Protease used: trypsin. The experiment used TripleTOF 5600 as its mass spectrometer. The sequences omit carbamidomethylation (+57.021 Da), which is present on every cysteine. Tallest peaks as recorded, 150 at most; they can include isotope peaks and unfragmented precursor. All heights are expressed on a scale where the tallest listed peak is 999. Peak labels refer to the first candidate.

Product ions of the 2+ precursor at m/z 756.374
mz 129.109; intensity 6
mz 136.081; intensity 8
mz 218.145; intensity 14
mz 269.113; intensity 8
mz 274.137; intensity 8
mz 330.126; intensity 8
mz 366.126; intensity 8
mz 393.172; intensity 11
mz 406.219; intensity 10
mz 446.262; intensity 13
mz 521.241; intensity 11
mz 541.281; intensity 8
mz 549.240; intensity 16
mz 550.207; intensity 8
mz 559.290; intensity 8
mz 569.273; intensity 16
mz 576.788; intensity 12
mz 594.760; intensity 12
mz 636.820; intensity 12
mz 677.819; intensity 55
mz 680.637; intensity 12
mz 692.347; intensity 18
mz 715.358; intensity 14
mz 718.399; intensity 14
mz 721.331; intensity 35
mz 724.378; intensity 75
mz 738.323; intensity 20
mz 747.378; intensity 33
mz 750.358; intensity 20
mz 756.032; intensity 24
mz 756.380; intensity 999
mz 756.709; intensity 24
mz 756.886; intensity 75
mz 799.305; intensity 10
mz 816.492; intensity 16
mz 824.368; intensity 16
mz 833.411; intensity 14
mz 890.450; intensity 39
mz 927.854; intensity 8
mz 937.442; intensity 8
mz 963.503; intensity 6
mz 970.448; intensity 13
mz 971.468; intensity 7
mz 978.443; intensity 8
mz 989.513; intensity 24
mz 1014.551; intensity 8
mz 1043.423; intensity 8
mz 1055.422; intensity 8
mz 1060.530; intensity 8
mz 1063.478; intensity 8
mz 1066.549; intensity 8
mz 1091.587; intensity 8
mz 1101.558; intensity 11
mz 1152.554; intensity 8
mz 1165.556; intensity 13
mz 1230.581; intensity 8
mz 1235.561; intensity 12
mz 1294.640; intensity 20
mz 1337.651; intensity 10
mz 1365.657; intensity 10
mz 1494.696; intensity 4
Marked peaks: 218.145 [y2], 446.262 [y4], 521.241 [a5], 549.240 [b5], 636.820 [y11^2], 692.347 [y12-NH3^2], 724.378 [precursor-CH4SO^2], 747.378 [precursor-H2O^2], 756.380 [precursor^2], 756.886 [precursor^2 M+1], 816.492 [y7], 824.368 [b7], 937.442 [b8], 963.503 [y8], 1060.530 [y9-H2O], 1101.558 [b10-CH4SO], 1165.556 [b10], 1337.651 [a12], 1365.657 [b12]
Leading candidate: [-17.0265]-QKGHDM[+15.9949]KIEVEAK
Certainty: secure, 99%
Modifications: cyclisation to pyroglutamate on the N-terminus and oxidation on M6
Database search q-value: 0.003
Measured neutral mass: 1510.733 Da
Order not shown by the fragments: Q1-K2, G3-D5